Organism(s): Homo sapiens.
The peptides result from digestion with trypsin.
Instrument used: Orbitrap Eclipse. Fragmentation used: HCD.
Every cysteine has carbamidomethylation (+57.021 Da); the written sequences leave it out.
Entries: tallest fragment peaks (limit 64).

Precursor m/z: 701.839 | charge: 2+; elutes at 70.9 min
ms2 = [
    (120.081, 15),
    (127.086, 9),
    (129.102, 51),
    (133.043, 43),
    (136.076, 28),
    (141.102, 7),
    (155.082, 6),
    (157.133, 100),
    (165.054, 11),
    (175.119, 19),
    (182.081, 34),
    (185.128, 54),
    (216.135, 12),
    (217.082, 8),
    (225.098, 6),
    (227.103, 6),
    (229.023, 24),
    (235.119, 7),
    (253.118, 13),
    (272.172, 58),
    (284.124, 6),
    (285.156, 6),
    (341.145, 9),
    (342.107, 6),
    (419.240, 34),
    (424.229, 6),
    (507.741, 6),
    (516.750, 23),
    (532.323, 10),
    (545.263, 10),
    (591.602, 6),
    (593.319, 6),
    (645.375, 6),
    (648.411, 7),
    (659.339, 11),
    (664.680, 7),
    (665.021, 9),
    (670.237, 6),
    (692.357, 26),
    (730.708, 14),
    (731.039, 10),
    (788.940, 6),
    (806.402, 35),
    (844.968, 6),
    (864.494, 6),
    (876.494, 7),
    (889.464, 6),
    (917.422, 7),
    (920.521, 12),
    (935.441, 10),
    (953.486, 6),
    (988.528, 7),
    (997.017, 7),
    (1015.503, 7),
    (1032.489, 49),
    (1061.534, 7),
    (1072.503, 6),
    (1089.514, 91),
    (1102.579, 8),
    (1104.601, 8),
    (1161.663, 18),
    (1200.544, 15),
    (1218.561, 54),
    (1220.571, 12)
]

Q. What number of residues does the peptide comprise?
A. Its length is 12 residues.

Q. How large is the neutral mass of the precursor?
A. A neutral mass of 1401.663 Da follows from (m/z − 1.00728) × 2.

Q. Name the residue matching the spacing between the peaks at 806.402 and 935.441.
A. A residue mass of 129.043, that of glutamate (E), matches the observed gap of 129.039.

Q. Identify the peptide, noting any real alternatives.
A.
* ALEGPENCLFPR [99%]

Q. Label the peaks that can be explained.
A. 157.133 is a2, 1089.514 is y9, 272.172 is y2, 1218.561 is y10, 185.128 is b2, 1032.489 is y8, 133.043 is C(cam) immonium, 806.402 is y6, 419.240 is y3, 692.357 is y5, 516.750 is y8^2+, 175.119 is y1, 1200.544 is y10-18, 120.081 is F immonium, 935.441 is y7, 545.263 is y9^2+, 532.323 is y4, 341.145 is internal PEN, 127.086 is internal GP-28, 917.422 is y7-18, 227.103 is internal PE, 284.124 is internal EGP, 1072.503 is y9-17, 155.082 is internal GP, 507.741 is y8-18^2+

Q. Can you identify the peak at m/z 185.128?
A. You are looking at b2 at m/z 185.128, which corresponds to the first 2 residues (AL), charge 1+.

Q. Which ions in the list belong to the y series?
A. y1, y2, y3, y4, y5, y6, y7, y8, y9 and y10.

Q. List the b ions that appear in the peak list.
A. b2.

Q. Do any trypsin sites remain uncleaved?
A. There are none.